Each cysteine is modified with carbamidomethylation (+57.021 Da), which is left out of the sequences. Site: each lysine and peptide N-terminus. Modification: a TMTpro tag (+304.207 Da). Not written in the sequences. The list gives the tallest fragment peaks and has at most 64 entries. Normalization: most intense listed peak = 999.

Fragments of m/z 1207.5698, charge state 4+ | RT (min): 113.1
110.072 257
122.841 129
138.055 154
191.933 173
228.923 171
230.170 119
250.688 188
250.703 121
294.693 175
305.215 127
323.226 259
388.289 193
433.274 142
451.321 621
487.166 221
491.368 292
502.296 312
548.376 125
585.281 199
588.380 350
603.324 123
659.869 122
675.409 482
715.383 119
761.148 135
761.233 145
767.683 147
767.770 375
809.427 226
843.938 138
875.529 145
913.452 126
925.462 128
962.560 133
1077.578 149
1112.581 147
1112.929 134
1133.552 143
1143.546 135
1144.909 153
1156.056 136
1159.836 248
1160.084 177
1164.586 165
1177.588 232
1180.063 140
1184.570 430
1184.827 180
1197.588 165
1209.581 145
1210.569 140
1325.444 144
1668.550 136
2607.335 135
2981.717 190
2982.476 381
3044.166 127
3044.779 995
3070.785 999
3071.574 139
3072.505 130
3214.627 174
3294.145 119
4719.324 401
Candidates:
1. QS(ph)PDHPTLGASVLHITENGPTEVDYS(ph)PSDIQDSSLSHK | 65%
2. QSPDHPTLGAS(ph)VLHITENGPTEVDYS(ph)PSDIQDSSLSHK | 5%
The peaks do not settle the modification site.
Measured neutral mass: 4826.250 Da
Peak labels, taking the likeliest candidate:
451.321: y1
588.380: y2
294.693: y2++
675.409: y3
875.529: y5
962.560: y6
1077.578: y7
603.324: y8++
659.869: y9++
809.427: y12++
433.274: b1
843.938: y13-H3PO4++
925.462: y14-H3PO4++
502.296: b2-H3PO4
110.072: Imm-H
305.215: tag ion

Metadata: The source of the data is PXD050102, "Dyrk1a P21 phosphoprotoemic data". Organism: Mus musculus. Experimental condition: material: whole brain; time: postnatal day 21; extract: phosphopeptide immunoaffinity enrichment. The sample was digested using trypsin. Recorded with HCD fragmentation (instrument: Orbitrap Fusion).